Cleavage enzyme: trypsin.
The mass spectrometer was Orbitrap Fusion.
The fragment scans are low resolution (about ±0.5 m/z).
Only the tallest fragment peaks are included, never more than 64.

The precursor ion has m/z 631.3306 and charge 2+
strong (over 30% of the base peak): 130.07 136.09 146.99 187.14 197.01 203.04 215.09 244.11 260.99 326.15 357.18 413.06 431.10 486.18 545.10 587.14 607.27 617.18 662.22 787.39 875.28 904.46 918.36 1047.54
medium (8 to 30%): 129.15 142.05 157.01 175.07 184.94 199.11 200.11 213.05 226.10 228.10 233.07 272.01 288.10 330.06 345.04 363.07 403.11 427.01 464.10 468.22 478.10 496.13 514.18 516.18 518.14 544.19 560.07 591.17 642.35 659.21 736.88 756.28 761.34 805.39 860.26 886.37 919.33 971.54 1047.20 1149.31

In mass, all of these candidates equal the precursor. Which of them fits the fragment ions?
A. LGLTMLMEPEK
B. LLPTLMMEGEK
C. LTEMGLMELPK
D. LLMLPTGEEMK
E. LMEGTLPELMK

C fits best.

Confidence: 99%
Interpreted peaks: 146.99 (y1), 187.14 (a2), 197.01 (b2-H2O), 215.09 (b2), 226.10 (y2-H2O), 244.11 (y2), 326.15 (b3-H2O), 357.18 (y3), 468.22 (y4-H2O), 486.18 (y4), 514.18 (b5-H2O), 617.18 (y5), 787.39 (y7), 918.36 (y8), 919.33 (y8+i), 1047.54 (y9)